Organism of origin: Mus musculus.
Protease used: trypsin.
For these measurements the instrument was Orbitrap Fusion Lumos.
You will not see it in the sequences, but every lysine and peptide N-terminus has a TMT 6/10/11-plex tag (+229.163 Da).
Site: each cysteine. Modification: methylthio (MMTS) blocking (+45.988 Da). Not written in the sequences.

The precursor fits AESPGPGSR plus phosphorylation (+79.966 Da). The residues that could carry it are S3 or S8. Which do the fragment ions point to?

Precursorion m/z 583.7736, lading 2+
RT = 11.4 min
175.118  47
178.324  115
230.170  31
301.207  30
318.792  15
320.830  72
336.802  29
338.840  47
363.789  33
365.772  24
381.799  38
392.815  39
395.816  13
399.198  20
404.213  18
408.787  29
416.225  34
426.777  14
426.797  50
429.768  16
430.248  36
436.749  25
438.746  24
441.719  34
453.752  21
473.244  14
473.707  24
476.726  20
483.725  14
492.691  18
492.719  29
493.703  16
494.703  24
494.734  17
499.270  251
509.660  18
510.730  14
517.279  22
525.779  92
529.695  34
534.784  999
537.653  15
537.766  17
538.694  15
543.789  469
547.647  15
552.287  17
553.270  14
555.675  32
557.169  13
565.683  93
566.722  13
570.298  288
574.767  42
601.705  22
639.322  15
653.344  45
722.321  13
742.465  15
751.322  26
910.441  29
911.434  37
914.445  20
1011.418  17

The observation of y4+ at 416.225, y6+ at 570.298 and b5+ at 751.322 is consistent with S3 and inconsistent with S8. The answer is S3, corresponding to AES[+79.9663]PGPGSR.

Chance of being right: 99%
Fragment annotation: 534.78 [p-H3PO4++] | 570.30 [y6+] | 499.27 [b3-H3PO4+] | 175.12 [y1+] | 653.34 [b5-H3PO4+] | 574.77 [p-H2O++] | 430.25 [b2+] | 416.23 [y4+] | 230.17 [whole tag] | 301.21 [b1+] | 751.32 [b5+] | 399.20 [y4-NH3+] | 552.29 [y6-H2O+] | 639.32 [y7-H3PO4+] | 473.24 [y5+] | 553.27 [y6-NH3+]